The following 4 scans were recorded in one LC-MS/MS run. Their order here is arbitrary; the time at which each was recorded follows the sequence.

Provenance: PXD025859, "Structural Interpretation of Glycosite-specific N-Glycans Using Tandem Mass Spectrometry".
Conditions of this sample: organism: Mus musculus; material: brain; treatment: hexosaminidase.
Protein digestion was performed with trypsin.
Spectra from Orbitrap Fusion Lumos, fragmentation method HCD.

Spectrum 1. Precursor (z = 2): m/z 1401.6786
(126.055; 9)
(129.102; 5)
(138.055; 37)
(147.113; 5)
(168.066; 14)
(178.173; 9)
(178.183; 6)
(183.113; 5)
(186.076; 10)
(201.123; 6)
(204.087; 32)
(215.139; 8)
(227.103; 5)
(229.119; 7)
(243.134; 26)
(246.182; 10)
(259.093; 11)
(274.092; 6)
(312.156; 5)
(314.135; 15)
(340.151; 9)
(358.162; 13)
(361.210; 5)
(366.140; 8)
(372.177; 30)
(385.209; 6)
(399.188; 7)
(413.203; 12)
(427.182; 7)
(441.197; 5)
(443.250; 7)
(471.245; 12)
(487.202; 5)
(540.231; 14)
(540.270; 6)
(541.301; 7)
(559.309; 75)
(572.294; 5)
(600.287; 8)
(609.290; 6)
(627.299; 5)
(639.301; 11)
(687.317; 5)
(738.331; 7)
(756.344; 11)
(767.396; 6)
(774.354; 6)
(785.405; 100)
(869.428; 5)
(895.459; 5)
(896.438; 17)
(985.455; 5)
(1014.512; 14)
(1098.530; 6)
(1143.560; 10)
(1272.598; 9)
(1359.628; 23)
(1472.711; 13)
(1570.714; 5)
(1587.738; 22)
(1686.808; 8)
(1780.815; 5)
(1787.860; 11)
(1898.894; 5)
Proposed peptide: LEEVESSLQTVDLSEETQPEPTDVK
Match probability: 0.99
Peaks accounted for:
m/z 129.102: y1-H2O
m/z 147.113: y1
m/z 183.113: int(SL-H2O)
m/z 201.123: int(SL)
m/z 215.139: a2
m/z 227.103: int(PE)
m/z 229.119: int(EV)
m/z 243.134: b2
m/z 246.182: y2
m/z 259.093: int(EE)
m/z 314.135: int(PTD)
m/z 340.151: int(EEV-H2O)
m/z 358.162: int(EEV)
m/z 361.210: y3
m/z 372.177: b3
m/z 413.203: int(PTDV)
m/z 443.250: a4
m/z 471.245: b4
m/z 487.202: int(EEVE)
m/z 540.231: int(PEPTD)
m/z 541.301: y5-H2O
m/z 559.309: y5
m/z 572.294: a5
m/z 600.287: b5
m/z 639.301: int(PEPTDV)
m/z 687.317: b6
m/z 756.344: b7-H2O
m/z 767.396: y7-H2O
m/z 774.354: b7
m/z 785.405: y7
m/z 869.428: b8-H2O
m/z 895.459: y8-H2O
m/z 896.438: y8-NH3
m/z 1014.512: y9
m/z 1098.530: b10-H2O
m/z 1143.560: y10
m/z 1272.598: y11
m/z 1359.628: y12
m/z 1472.711: y13
m/z 1570.714: y14-NH3
m/z 1587.738: y14
m/z 1686.808: y15
m/z 1787.860: y16
m/z 1898.894: y17-NH3
Elution time: 69.5 minutes

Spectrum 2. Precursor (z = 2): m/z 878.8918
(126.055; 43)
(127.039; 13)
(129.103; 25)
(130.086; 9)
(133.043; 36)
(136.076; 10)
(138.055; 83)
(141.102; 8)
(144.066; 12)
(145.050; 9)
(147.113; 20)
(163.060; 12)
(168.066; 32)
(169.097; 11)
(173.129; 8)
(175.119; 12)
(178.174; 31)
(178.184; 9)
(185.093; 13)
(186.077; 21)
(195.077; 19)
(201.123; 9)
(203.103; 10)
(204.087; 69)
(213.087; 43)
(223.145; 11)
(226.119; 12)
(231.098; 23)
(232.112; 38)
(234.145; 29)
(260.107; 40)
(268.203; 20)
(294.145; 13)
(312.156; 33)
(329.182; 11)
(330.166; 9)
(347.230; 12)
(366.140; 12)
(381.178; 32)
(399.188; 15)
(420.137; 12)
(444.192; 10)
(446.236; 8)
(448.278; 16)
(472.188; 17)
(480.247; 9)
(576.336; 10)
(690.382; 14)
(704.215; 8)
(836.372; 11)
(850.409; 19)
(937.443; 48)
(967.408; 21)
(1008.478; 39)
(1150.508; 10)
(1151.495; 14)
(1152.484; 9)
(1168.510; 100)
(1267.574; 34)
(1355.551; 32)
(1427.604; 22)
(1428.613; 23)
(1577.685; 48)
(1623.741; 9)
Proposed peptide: ETVC[Carbamidomethyl]VC[Carbamidomethyl]ASC[Carbamidomethyl]NQTLSK
Match probability: 0.99
Peaks accounted for:
m/z 129.103: y1-H2O
m/z 130.086: y1-NH3
m/z 133.043: imm(C(cam))
m/z 147.113: y1
m/z 203.103: a2
m/z 213.087: b2-H2O
m/z 231.098: b2
m/z 234.145: y2
m/z 312.156: b3-H2O
m/z 330.166: b3
m/z 347.230: y3
m/z 420.137: int(C[Carbamidomethyl]VC[Carbamidomethyl])
m/z 448.278: y4
m/z 472.188: b4-H2O
m/z 576.336: y5
m/z 690.382: y6
m/z 850.409: y7
m/z 937.443: y8
m/z 1008.478: y9
m/z 1150.508: y10-H2O
m/z 1168.510: y10
m/z 1267.574: y11
m/z 1427.604: y12
m/z 1428.613: y12 13C
Elution time: 42.7 minutes

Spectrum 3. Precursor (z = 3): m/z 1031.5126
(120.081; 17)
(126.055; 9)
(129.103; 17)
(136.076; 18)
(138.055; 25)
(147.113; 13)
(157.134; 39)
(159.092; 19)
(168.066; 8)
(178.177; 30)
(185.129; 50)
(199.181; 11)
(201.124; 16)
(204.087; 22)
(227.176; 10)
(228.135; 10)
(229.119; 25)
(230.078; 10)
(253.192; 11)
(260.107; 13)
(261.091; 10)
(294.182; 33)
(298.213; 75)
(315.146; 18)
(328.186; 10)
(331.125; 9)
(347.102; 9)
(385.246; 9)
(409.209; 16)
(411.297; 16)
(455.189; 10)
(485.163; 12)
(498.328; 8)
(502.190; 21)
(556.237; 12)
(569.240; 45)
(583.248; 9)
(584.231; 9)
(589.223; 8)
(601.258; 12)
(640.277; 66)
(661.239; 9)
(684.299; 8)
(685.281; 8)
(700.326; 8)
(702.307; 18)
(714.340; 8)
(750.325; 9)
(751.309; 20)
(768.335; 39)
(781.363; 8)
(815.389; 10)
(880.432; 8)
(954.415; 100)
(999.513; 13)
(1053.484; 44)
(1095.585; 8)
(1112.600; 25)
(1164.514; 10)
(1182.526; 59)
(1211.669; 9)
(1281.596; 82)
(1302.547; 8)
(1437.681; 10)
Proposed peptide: AILLSSDGQNLVTGGDNGVVEVWQAC[Carbamidomethyl]DFK
Match probability: 0.99
Peaks accounted for:
m/z 120.081: imm(F)
m/z 129.103: y1-H2O
m/z 147.113: y1
m/z 157.134: a2
m/z 159.092: imm(W)
m/z 185.129: b2
m/z 199.181: int(IL-CO)
m/z 201.124: int(LS)
m/z 227.176: int(IL)
m/z 228.135: int(NL)
m/z 229.119: int(VE)
m/z 230.078: int(DN)
m/z 294.182: y2
m/z 298.213: b3
m/z 315.146: int(WQ)
m/z 328.186: int(VVE)
m/z 331.125: int(TGGD)
m/z 347.102: int(AC[Carbamidomethyl]D)
m/z 409.209: y3
m/z 411.297: b4
m/z 498.328: b5
m/z 569.240: y4
m/z 583.248: y9-NH3++
m/z 640.277: y5
m/z 750.325: y6-H2O
m/z 751.309: y6-NH3
m/z 768.335: y6
m/z 954.415: y7
m/z 999.513: b10
m/z 1053.484: y8
m/z 1112.600: b11
m/z 1164.514: y9-H2O
m/z 1182.526: y9
m/z 1211.669: b12
m/z 1281.596: y10
m/z 1437.681: y12
Elution time: 90.5 minutes

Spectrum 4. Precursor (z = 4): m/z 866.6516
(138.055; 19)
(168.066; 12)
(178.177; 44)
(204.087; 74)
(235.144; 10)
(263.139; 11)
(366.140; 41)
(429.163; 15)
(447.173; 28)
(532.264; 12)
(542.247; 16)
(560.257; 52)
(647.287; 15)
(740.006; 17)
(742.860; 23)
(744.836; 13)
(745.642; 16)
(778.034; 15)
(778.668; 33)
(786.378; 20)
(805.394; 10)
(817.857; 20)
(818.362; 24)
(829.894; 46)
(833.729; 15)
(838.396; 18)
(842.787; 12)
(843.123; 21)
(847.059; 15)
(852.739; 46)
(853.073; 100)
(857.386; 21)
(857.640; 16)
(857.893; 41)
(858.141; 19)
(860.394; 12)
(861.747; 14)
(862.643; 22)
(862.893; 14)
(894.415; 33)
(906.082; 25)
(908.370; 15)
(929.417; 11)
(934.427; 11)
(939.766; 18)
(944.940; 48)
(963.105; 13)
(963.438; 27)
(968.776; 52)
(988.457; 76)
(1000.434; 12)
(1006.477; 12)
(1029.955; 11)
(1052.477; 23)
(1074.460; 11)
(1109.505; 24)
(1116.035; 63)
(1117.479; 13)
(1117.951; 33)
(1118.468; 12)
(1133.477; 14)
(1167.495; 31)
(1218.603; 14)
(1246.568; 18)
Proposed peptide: SETEISTC[Carbamidomethyl]GPALNQSTESSPSIATVC[Carbamidomethyl]HSEEVR
Match probability: 0.99
Peaks accounted for:
m/z 429.163: b4-H2O
m/z 447.173: b4
m/z 532.264: a5
m/z 542.247: b5-H2O
m/z 560.257: b5
m/z 647.287: b6
m/z 740.006: y20+++
m/z 742.860: y13++
m/z 786.378: y14++
m/z 829.894: y15++
m/z 833.729: y23+++
m/z 852.739: y24+++
m/z 853.073: y24+++ 13C
m/z 894.415: y16++
m/z 906.082: y25+++
m/z 908.370: b8
m/z 939.766: y26+++
m/z 944.940: y17++
m/z 968.776: y27+++
m/z 988.457: y18++
m/z 1006.477: y28+++
m/z 1052.477: y19++
m/z 1109.505: y20++
m/z 1133.477: b11
m/z 1246.568: b12
Elution time: 58.6 minutes